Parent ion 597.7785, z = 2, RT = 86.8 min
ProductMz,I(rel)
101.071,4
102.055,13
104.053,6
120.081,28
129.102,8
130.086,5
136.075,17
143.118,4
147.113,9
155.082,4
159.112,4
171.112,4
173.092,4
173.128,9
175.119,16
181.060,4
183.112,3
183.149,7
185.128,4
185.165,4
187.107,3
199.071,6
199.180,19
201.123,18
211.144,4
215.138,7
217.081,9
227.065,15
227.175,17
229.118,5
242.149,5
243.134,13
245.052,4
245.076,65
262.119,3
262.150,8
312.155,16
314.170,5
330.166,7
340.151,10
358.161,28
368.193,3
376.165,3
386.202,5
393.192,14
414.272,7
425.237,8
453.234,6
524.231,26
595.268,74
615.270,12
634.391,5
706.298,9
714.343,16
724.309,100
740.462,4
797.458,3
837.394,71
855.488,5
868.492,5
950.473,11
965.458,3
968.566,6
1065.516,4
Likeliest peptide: EDILEAMMSR
Match probability: 0.99
Other candidates: n/a
Formula: C48H83N13O18S2
Calculated mass: 1193.5420 Da
Backbone bonds with an ion: 9 of 9
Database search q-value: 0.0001
Precursor neutral mass: 1193.542 Da
Fragment ions: 724.309 (y6), 595.268 (y5), 837.394 (y7), 245.076 (b2), 358.161 (b3), 524.231 (y4), 199.180 (int(IL-CO)), 201.123 (int(DI-CO)), 227.175 (int(IL)), 175.119 (y1), 227.065 (b2-H2O), 393.192 (y3), 243.134 (int(LE)), 102.055 (a1), 950.473 (y8), 340.151 (b3-H2O), 217.081 (a2), 706.298 (y6-H2O), 262.150 (y2), 215.138 (int(LE-CO)), 330.166 (a3), 453.234 (b4-H2O), 104.053 (imm M), 229.118 (int(DI)), 314.170 (int(LEA)), 1065.516 (y9), 376.165 (y3-NH3)
Probable second peptide in the scan: IRDDDVPLAYFAVAVK, 3+, precursor 597.99. Ions: 147.113 (y1), 615.270 (b5), 634.391 (y6), 714.343 (b6), 797.458 (y7), 868.492 (y8)

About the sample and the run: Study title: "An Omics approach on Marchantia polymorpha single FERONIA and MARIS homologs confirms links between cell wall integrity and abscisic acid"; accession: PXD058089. Derived from Marchantia polymorpha. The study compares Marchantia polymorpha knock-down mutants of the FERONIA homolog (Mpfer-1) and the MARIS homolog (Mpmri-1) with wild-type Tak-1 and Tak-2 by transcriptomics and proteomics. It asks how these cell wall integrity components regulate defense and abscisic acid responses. Sample conditions: run type: fraction series; material: thallus with rhizoids; pooled conditions: Tak-1, Tak-2, Mpfer-1, Mpmri-1; extract: strong cation exchange fractionation; fraction: SCX fraction 7. Proteins were digested with trypsin. Instrument = Q Exactive Plus; fragmentation = HCD.